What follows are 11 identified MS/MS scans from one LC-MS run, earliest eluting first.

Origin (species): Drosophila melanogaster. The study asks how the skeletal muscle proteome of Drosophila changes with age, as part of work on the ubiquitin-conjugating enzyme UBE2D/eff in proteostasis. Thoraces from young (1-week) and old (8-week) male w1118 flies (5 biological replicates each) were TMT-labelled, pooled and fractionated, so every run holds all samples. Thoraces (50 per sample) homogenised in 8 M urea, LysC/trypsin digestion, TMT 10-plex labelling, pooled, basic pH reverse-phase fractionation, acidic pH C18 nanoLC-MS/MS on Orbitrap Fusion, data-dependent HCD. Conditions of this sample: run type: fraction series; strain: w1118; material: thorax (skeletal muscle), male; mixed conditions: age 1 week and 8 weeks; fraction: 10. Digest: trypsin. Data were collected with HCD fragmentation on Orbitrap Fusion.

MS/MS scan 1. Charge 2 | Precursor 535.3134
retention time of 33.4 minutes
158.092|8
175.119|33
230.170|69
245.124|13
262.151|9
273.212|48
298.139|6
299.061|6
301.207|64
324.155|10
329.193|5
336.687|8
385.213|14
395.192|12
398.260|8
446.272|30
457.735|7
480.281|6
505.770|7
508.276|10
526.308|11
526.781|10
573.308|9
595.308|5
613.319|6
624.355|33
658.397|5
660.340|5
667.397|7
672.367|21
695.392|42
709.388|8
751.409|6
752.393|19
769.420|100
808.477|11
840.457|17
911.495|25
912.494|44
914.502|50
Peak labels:
- 175.12: y1
- 262.15: y2
- 446.27: y4
- 672.37: y6
- 336.69: y6(2+)
- 769.42: y7
- 385.21: y7(2+)
- 301.21: b1
- 398.26: b2
- 624.36: b4
- 695.39: b5
- 808.48: b6
- 158.09: y1-NH3
- 245.12: y2-NH3
- 751.41: y7-H2O
- 752.39: y7-NH3
- 273.21: a1
- 667.40: a5
- 526.31: precursor-H2O(2+)
- 298.14: internal PEA
- 324.16: internal PPE
- 395.19: internal PPEA
- 508.28: internal PPEAL
- 595.31: internal PPEALS
- 230.17: intact tag
Possible peptides: {"[TMT6plex]-APPEALSR": "confident"}
Mods: a TMT 6/10/11-plex tag on the N-terminus; Calculated mass: 1068.6130 Da; Protein: cGMP-specific 3',5'-cyclic phosphodiesterase (Pde6, Q9VFI9); Position in protein: 165-172; Organism: Drosophila melanogaster

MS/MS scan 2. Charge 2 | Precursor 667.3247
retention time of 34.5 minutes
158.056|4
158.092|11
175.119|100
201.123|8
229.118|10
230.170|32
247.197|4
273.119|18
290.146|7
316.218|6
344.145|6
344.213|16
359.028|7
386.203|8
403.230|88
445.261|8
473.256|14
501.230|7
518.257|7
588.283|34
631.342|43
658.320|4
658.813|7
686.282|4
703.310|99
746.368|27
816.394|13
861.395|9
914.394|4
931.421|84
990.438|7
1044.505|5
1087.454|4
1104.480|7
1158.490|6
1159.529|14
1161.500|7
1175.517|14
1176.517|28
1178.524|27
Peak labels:
- 175.12: y1
- 290.15: y2
- 403.23: y3
- 518.26: y4
- 631.34: y5
- 746.37: y6
- 861.40: y7
- 990.44: y8
- 344.21: b1
- 473.26: b2
- 588.28: b3
- 703.31: b4
- 816.39: b5
- 931.42: b6
- 1044.51: b7
- 1159.53: b8
- 158.09: y1-NH3
- 273.12: y2-NH3
- 386.20: y3-NH3
- 501.23: y4-NH3
- 686.28: b4-NH3
- 914.39: b6-NH3
- 316.22: a1
- 445.26: a2
- 658.32: precursor-H2O(2+)
- 658.81: precursor-NH3(2+)
- 201.12: internal DI-CO
- 229.12: internal DI
- 344.15: internal DDI
- 230.17: intact tag
Possible peptides: {"[TMT6plex]-NEDDIDLDR": "confident"}
Mods: a TMT 6/10/11-plex tag on the N-terminus; Calculated mass: 1332.6360 Da; Protein: Drebrin-like protein (Abp1, Q9VU84); Position in protein: 119-127; Organism: Drosophila melanogaster

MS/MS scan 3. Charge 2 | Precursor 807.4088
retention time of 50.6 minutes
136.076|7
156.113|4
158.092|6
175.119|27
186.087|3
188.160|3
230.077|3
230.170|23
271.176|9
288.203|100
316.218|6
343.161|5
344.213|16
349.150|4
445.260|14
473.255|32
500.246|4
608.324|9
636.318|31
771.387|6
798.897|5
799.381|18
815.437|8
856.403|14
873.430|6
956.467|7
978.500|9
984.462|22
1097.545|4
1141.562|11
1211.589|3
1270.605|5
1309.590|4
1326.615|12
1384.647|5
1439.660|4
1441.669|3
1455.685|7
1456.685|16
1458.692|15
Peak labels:
- 175.12: y1
- 288.20: y2
- 815.44: y7
- 978.50: y8
- 1141.56: y9
- 1270.61: y10
- 344.21: b1
- 473.26: b2
- 636.32: b3
- 799.38: b4
- 856.40: b5
- 984.46: b6
- 1097.55: b7
- 1211.59: b8
- 1326.62: b9
- 158.09: y1-NH3
- 271.18: y2-NH3
- 500.25: y4-NH3
- 1309.59: b9-NH3
- 316.22: a1
- 445.26: a2
- 608.32: a3
- 771.39: a4
- 956.47: a6
- 798.90: precursor-NH3(2+)
- 186.09: internal GQ
- 230.08: internal ND
- 343.16: internal LND
- 349.15: internal YGQ
- 136.08: Imm-Y
- 230.17: intact tag
Possible peptides: {"[TMT6plex]-NEYYGQLNDLR": "confident"}
Mods: a TMT 6/10/11-plex tag on the N-terminus; Calculated mass: 1612.8048 Da

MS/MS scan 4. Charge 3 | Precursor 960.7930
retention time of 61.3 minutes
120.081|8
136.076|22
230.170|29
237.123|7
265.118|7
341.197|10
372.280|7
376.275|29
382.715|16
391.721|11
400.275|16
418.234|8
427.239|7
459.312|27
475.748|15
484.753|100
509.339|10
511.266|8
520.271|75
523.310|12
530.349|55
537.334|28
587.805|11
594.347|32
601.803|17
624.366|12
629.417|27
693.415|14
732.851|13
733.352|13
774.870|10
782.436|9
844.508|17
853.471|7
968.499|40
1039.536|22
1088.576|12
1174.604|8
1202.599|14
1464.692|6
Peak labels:
- 376.28: y1
- 523.31: y2
- 594.35: y3
- 693.42: y4
- 400.28: b2
- 537.33: b3
- 624.37: b4
- 341.20: b5(2+)
- 782.44: b6
- 391.72: b6(2+)
- 853.47: b7
- 427.24: b7(2+)
- 968.50: b8
- 484.75: b8(2+)
- 1039.54: b9
- 520.27: b9(2+)
- 1202.60: b10
- 601.80: b10(2+)
- 1464.69: b12
- 732.85: b12(2+)
- 459.31: y2-CH4SO
- 530.35: y3-CH4SO
- 629.42: y4-CH4SO
- 844.51: y6-CH4SO
- 1088.58: y8-CH4SO
- 382.72: b6-H2O(2+)
- 418.23: b7-H2O(2+)
- 475.75: b8-H2O(2+)
- 511.27: b9-H2O(2+)
- 372.28: a2
- 509.34: a3
- 1174.60: a10
- 237.12: internal TY-CO
- 265.12: internal TY
- 120.08: Imm-F
- 136.08: Imm-Y
- 230.17: intact tag
- 733.35: b12(2+) M+1
Possible peptides: {"[TMT6plex]-GLHSGTADAYFDTYEDSQVAM[Oxidation]K[TMT6plex]": "confident"}
Mods: a TMT 6/10/11-plex tag on the N-terminus, oxidation on M21 and a TMT 6/10/11-plex tag on K22; Calculated mass: 2879.3689 Da; Protein: Glorund, isoform D (glo, A0ACD4DAT6); Position in protein: 517-538; Organism: Drosophila melanogaster

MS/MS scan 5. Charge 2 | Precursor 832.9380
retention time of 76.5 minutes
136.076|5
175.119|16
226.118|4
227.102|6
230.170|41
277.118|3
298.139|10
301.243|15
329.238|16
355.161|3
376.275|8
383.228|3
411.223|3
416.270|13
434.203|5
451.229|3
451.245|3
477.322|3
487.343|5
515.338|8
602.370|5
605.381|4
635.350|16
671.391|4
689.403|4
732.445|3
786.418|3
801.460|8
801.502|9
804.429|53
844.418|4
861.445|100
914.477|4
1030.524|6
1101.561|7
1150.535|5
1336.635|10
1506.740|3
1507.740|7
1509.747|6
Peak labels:
- 175.12: y1
- 451.23: y3
- 635.35: y5
- 861.45: y7
- 1150.54: y10
- 1336.64: y12
- 329.24: b1
- 416.27: b2
- 515.34: b3
- 602.37: b4
- 689.40: b5
- 804.43: b6
- 1030.52: b8
- 1101.56: b9
- 434.20: y3-NH3
- 844.42: y7-NH3
- 671.39: b5-H2O
- 786.42: b6-H2O
- 301.24: a1
- 487.34: a3
- 227.10: internal PE
- 277.12: internal FE
- 298.14: internal PEA
- 411.22: internal PEAI
- 230.17: intact tag
Possible peptides: {"[TMT6plex]-VSVSSDPEAIFER": "confident"}
Mods: a TMT 6/10/11-plex tag on the N-terminus; Calculated mass: 1663.8620 Da; Protein: RT07682p (Dmel\CG33965, Q2MGL9); Position in protein: 232-244; Organism: Drosophila melanogaster

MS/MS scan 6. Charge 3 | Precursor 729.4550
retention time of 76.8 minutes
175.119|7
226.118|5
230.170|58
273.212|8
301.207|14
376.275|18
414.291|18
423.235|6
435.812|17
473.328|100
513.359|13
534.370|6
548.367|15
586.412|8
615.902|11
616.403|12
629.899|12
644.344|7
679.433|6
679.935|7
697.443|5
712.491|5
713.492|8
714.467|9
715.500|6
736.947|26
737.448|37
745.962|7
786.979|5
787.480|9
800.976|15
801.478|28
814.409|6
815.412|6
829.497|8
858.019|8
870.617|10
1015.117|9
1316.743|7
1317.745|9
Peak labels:
- 376.28: y1
- 473.33: y2
- 586.41: y3
- 714.47: y4
- 829.50: y5
- 1316.74: y9
- 301.21: b1
- 414.29: b2
- 513.36: b3
- 870.62: b4
- 435.81: b4(2+)
- 548.37: b6(2+)
- 629.90: b7(2+)
- 679.43: b8(2+)
- 736.95: b9(2+)
- 800.98: b10(2+)
- 697.44: y4-NH3
- 273.21: a1
- 226.12: internal PQ
- 230.17: intact tag
- 679.94: b8(2+) M+1
- 737.45: b9(2+) M+1
- 801.48: b10(2+) M+1
- 1317.75: y9 M+1
Possible peptides: {"[TMT6plex]-ALVK[TMT6plex]PQYVDQIPK[TMT6plex]": "confident"}
Mods: a TMT 6/10/11-plex tag on the N-terminus, a TMT 6/10/11-plex tag on K4 and a TMT 6/10/11-plex tag on K13; Calculated mass: 2185.3443 Da; Protein: Protein Pixie (pix, Q9VSS1); Position in protein: 174-186; Organism: Drosophila melanogaster

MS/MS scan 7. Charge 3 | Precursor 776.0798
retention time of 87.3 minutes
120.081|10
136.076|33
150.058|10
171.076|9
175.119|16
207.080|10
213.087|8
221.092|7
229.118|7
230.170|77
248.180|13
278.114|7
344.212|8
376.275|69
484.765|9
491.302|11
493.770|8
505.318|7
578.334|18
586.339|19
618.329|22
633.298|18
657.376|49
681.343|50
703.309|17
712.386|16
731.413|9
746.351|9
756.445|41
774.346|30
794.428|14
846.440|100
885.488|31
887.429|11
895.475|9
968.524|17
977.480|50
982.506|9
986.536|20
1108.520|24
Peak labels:
- 376.28: y1
- 491.30: y2
- 578.33: y3
- 681.34: y4
- 794.43: y5
- 895.48: y6
- 982.51: y7
- 344.21: b1
- 586.34: b3
- 657.38: b4
- 756.45: b5
- 885.49: b6
- 986.54: b7
- 968.52: b7-H2O
- 229.12: internal VE
- 230.17: intact tag
Possible peptides: {"[+229.1629]-NLEAVETLGSTSTICSDK[+229.1629]": "fairly confident"}

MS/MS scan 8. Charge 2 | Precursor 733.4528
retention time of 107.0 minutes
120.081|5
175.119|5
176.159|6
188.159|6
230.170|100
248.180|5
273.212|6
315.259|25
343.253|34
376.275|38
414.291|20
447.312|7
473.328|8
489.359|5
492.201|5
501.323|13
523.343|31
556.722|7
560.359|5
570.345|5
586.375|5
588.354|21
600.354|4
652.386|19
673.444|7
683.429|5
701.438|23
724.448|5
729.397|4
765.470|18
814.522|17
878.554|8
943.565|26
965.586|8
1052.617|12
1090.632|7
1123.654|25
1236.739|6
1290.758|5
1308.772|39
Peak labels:
- 376.28: y1
- 523.34: y2
- 652.39: y3
- 765.47: y4
- 878.55: y5
- 965.59: y6
- 1052.62: y7
- 1123.65: y8
- 343.25: b1
- 414.29: b2
- 501.32: b3
- 588.35: b4
- 701.44: b5
- 814.52: b6
- 943.57: b7
- 1090.63: b8
- 570.35: b4-H2O
- 683.43: b5-H2O
- 315.26: a1
- 473.33: a3
- 560.36: a4
- 673.44: a5
- 724.45: precursor-H2O(2+)
- 120.08: Imm-F
- 230.17: intact tag
Possible peptides: {"[TMT6plex]-IASSLLEFK[TMT6plex]": "confident"}
Mods: a TMT 6/10/11-plex tag on the N-terminus and a TMT 6/10/11-plex tag on K9; Calculated mass: 1464.8958 Da

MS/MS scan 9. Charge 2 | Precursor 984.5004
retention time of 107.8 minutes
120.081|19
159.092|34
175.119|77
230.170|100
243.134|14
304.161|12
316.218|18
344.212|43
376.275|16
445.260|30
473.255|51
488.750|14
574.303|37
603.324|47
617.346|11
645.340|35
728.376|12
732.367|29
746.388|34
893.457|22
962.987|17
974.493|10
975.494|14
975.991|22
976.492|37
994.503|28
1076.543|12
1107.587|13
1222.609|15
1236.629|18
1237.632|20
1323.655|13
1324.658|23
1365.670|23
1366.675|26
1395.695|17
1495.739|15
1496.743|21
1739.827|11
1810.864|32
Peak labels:
- 175.12: y1
- 304.16: y2
- 603.32: y4
- 732.37: y5
- 974.49: y7
- 1222.61: y9
- 1323.66: y10
- 1495.74: y12
- 344.21: b1
- 473.26: b2
- 574.30: b3
- 645.34: b4
- 746.39: b5
- 893.46: b6
- 994.50: b7
- 1107.59: b8
- 1236.63: b9
- 1365.67: b10
- 728.38: b5-H2O
- 976.49: b7-H2O
- 316.22: a1
- 445.26: a2
- 617.35: a4
- 975.49: precursor-H2O(2+)
- 975.99: precursor-NH3(2+)
- 243.13: internal LE
- 120.08: Imm-F
- 159.09: Imm-W
- 230.17: intact tag
- 1237.63: b9 M+1
- 1366.68: b10 M+1
- 1496.74: y12 M+1
Possible peptides: {"[TMT6plex]-NETATFTLEEWIER": "confident"}
Mods: a TMT 6/10/11-plex tag on the N-terminus; Calculated mass: 1966.9839 Da; Protein: Calpain-A (CalpA, Q11002); Position in protein: 811-824; Organism: Drosophila melanogaster

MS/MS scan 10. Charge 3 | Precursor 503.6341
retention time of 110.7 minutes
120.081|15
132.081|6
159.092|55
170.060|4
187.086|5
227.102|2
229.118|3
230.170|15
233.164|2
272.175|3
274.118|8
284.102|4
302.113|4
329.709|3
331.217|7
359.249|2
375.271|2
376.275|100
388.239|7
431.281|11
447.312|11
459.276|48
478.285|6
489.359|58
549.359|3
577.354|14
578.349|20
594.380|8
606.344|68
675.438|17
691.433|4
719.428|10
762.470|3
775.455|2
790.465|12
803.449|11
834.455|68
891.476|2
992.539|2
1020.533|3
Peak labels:
- 376.28: y1
- 489.36: y2
- 675.44: y3
- 790.47: y4
- 331.22: b1
- 388.24: b2
- 459.28: b3
- 606.34: b4
- 719.43: b5
- 834.46: b6
- 1020.53: b7
- 359.25: y1-NH3
- 329.71: y3-NH3(2+)
- 431.28: a3
- 578.35: a4
- 691.43: a5
- 992.54: a7
- 229.12: internal ID
- 274.12: internal DW-CO
- 302.11: internal DW
- 120.08: Imm-F
- 159.09: Imm-W
- 230.17: intact tag
Possible peptides: {"[TMT6plex]-TGAFIDWIK[TMT6plex]": "confident"}
Mods: a TMT 6/10/11-plex tag on the N-terminus and a TMT 6/10/11-plex tag on K9; Calculated mass: 1507.8804 Da; Protein: Spaetzle-processing enzyme (SPE, Q9VCJ8); Position in protein: 387-395; Organism: Drosophila melanogaster

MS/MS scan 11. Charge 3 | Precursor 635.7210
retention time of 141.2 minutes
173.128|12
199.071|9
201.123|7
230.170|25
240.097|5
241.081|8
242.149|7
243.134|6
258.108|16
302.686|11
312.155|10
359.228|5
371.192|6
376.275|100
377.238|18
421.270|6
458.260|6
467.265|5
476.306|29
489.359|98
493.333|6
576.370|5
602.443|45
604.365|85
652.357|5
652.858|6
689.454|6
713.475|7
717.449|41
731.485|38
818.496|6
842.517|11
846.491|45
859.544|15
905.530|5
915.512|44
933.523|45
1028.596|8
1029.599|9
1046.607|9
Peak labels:
- 376.28: y1
- 489.36: y2
- 602.44: y3
- 731.49: y4
- 859.54: y5
- 377.24: b1
- 476.31: b2
- 604.37: b3
- 717.45: b4
- 846.49: b5
- 933.52: b6
- 1046.61: b7
- 713.48: y4-H2O
- 842.52: y5-NH3
- 421.27: y5-H2O(2+)
- 915.51: b6-H2O
- 1028.60: b7-H2O
- 576.37: a3
- 689.45: a4
- 818.50: a5
- 905.53: a6
- 173.13: internal SL-CO
- 201.12: internal SL
- 240.10: internal QE-H2O
- 242.15: internal QL
- 243.13: internal LE
- 258.11: internal QE
- 371.19: internal QLE
- 230.17: intact tag
- 1029.60: b7-H2O M+1
Possible peptides: {"[TMT6plex]-FVQLESLQELLK[TMT6plex]": "confident"}
Mods: a TMT 6/10/11-plex tag on the N-terminus and a TMT 6/10/11-plex tag on K12; Calculated mass: 1904.1388 Da; Protein: Golgi-specific brefeldin A-resistance guanine nucleotide exchange factor 1 (garz, A1Z8W8); Position in protein: 1075-1086; Organism: Drosophila melanogaster